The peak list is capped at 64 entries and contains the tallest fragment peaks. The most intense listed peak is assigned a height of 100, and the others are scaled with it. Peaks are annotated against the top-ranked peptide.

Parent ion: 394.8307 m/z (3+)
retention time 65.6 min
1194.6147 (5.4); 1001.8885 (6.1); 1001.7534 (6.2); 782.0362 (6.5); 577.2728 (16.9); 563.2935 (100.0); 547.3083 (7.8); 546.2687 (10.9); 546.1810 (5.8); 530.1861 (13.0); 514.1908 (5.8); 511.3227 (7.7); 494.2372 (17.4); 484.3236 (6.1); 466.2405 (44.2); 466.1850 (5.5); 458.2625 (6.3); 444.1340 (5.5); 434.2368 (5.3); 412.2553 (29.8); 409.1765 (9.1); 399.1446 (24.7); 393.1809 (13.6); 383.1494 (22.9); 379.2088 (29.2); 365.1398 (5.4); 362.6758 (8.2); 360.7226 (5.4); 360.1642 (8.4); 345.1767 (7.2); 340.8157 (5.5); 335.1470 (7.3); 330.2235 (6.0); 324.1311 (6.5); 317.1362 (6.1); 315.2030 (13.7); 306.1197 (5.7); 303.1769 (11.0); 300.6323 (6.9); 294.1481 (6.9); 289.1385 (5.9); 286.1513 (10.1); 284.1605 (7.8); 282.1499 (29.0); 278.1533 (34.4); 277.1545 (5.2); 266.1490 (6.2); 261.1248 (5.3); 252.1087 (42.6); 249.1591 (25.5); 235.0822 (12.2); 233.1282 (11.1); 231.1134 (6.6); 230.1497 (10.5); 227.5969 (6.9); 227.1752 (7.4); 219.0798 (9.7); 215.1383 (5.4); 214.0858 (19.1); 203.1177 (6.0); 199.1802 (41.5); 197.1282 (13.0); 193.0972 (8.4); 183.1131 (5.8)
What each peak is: 278.1533 is y2 +MK, 393.1809 is y3 +D, 252.1087 is b2 +NH, 383.1494 is b3 +M, 530.1861 is b4 +M(+15.99), 261.1248 is y2-NH3, 235.0822 is b2-NH3, 365.1398 is b3-H2O, 466.1850 is b4-CH4SO
First choice: NHMM(+15.99)M(+15.99)IDMK [toss-up] / NHM(+15.99)MM(+15.99)IDMK [long shot] / NHM(+15.99)M(+15.99)MIDMK [long shot] / NHMMM(+15.99)IDM(+15.99)K [long shot]
Protein match: Adenylylsulfate reductase, alpha subunit (apsA, Q8KE27) | Protein's organism: Chlorobaculum tepidum

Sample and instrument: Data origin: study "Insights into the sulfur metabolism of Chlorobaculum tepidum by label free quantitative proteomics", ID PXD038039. The sample originates from Chlorobaculum tepidum TLS. Conditions of this sample: material: whole cell lysate; time: 20 hours post incubation. Digestion: trypsin. Note that fragmentation was by HCD.